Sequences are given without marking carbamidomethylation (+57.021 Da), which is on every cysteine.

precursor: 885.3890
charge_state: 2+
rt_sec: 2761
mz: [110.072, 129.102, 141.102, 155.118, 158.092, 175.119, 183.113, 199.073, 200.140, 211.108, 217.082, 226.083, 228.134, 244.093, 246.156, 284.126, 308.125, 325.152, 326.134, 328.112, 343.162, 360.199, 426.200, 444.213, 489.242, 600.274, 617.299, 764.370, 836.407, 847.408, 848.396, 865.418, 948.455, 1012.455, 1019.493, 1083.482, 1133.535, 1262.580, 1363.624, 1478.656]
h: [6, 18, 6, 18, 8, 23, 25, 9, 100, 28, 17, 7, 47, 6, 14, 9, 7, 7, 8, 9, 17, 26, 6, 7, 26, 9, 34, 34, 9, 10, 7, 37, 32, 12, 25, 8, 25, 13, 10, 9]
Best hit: NLDTENAM[+15.9949]TFQENAR - 99%
Elemental formula: C71H112N22O29S
Intensity explained: 85%
Bond coverage: 12 of 14
Protein match: Integrin alpha-M (ITGAM, P11215)
Taxon: Homo sapiens
Residues whose order the peaks leave open: N1-L2, E5-N6
Ion assignments: 158.092 y1-17, 175.119 y1, 199.073 internal DT-18, 200.140 a2, 211.108 b2-17, 217.082 internal DT, 226.083 internal EN-18, 228.134 b2, 244.093 internal EN, 246.156 y2, 325.152 b3-18, 326.134 b3-17, 343.162 b3, 360.199 y3, 426.200 b4-18, 444.213 b4, 489.242 y4, 600.274 y5-17, 617.299 y5, 764.370 y6, 847.408 y7-18, 848.396 y7-17, 865.418 y7, 948.455 y8-64, 1012.455 y8, 1019.493 y9-64, 1083.482 y9, 1133.535 y10-64, 1262.580 y11-64, 1363.624 y12-64, 1478.656 y13-64

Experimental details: Biological source: Homo sapiens. Sample details: material: primary macrophages; treatment: uninfected; time: 6 h; extract: phosphopeptide enrichment (iron affinity); method: Q Exactive positive DDA top10 HCD, 110 min gradient. Fragmentation technique: HCD.